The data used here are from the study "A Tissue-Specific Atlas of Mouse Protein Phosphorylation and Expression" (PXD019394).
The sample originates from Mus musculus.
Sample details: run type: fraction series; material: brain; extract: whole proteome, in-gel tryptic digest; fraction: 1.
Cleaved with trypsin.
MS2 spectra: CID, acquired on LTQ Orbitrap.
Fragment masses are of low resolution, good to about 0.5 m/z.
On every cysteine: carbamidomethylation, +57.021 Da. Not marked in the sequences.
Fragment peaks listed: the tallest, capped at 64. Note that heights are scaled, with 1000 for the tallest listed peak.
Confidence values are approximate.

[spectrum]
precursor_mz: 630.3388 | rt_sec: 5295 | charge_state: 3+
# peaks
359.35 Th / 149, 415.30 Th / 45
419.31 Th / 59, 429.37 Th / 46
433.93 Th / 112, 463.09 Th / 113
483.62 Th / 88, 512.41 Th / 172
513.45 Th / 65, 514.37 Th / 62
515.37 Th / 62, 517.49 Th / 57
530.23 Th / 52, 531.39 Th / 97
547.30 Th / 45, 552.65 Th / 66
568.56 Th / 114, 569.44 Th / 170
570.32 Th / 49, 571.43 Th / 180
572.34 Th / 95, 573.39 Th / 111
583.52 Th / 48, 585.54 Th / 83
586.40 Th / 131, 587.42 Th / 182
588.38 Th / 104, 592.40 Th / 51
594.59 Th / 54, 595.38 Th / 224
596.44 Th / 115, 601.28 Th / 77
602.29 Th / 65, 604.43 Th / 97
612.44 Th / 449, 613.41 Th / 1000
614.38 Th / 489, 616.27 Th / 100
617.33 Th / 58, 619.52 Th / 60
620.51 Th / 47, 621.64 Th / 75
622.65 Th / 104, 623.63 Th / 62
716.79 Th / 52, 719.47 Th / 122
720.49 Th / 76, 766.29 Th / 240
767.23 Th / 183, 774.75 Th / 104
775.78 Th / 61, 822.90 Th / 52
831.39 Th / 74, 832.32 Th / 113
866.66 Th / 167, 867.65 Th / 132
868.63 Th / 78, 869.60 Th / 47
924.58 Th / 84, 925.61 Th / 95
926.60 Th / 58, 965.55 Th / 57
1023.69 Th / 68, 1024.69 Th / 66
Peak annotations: 359.35 -> y3, 719.47 -> y6, 866.66 -> y7, 433.93 -> y7++, 965.55 -> y8, 483.62 -> y8++, 774.75 -> y14++, 429.37 -> b4, 924.58 -> b9, 463.09 -> b9++, 1023.69 -> b10, 512.41 -> b10++
Interpretation: N[Deamidated]LISPELGVVFFNVPDK
Estimated probability: 0.65
Lower-ranked matches: n/a
Precursor neutral mass: 1887.995 Da